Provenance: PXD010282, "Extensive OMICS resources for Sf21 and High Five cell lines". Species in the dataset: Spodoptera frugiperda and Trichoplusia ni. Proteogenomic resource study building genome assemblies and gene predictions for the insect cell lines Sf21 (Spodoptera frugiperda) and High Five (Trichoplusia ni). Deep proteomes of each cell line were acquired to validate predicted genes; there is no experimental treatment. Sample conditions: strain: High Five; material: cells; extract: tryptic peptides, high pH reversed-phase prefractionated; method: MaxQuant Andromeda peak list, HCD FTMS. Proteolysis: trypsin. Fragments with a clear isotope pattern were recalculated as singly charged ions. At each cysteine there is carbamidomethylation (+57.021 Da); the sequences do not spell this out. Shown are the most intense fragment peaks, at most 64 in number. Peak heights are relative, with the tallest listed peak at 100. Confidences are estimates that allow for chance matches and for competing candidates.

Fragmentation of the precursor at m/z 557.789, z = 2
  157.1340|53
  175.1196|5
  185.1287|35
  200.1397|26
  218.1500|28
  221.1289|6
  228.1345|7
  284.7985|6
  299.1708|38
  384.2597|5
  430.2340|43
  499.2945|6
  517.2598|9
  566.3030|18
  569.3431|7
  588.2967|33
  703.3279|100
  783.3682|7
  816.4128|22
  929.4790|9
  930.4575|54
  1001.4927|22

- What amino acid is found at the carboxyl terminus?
  Lysine, written K.

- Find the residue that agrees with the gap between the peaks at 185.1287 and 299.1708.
  The interval measures 114.0421 and matches asparagine (N), residue mass 114.0429.

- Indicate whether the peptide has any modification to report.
  No reportable modification.

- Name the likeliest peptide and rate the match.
  LANIDASPDAK (confidence 99%)

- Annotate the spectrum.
  157.13 a2; 185.13 b2; 200.14 y2-H2O; 218.15 y2; 228.13 int NI; 299.17 b3; 430.23 y4; 517.26 y5; 588.30 y6; 703.33 y7; 816.41 y8; 930.46 y9; 1001.49 y10

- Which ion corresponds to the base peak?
  m/z 703.3279 corresponds to y7, i.e. the last 7 residues (DASPDAK), charge 1+.

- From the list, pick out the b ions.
  b2 and b3.